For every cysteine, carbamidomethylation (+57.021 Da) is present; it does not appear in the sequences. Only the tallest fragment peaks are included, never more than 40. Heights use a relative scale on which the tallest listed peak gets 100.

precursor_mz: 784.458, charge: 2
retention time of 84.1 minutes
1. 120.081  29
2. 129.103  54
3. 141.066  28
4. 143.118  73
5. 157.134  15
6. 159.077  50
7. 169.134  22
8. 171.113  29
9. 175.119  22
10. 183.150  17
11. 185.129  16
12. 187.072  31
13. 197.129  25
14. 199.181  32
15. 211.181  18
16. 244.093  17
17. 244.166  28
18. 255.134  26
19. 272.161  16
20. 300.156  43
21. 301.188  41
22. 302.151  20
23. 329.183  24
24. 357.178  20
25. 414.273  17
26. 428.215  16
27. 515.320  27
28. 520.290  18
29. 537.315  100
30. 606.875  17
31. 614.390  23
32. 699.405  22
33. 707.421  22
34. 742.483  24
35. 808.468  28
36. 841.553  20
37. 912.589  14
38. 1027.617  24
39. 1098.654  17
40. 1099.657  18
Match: GLN[Deamidated]ALADAVKVTLGPK - 98%
Mods: deamidation on N3
Chemical formula: C70H122N18O22
Explained intensity: 48%
Residues the ladder does not order: G1-L2, N3-A4, P15-K16
Peak assignments: 129.103 [y1-H2O+]; 143.118 [a2+]; 171.113 [b2+]; 244.166 [y2+]; 272.161 [internal-TLG]; 300.156 [internal-LN[Deamidated]A]; 301.188 [y3+]; 329.183 [a4+]; 357.178 [b4+]; 414.273 [y4+]; 515.320 [y5+]; 614.390 [y6+]; 699.405 [y14++]; 742.483 [y7+]; 841.553 [y8+]; 912.589 [y9+]; 1027.617 [y10+]; 1098.654 [y11+]; 1099.657 [y11+ iso1]

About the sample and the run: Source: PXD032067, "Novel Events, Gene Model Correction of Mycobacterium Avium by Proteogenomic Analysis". Sample from Mycobacterium avium 104. Conditions of this sample: strain: 104 (cyan fluorescent protein plasmid); material: cells (cell pellet lysate); medium: 7H9 with albumin dextrose catalase, glycerol, Tween80, kanamycin; time: mid-log phase. The protease used was trypsin. The data come from Orbitrap Fusion.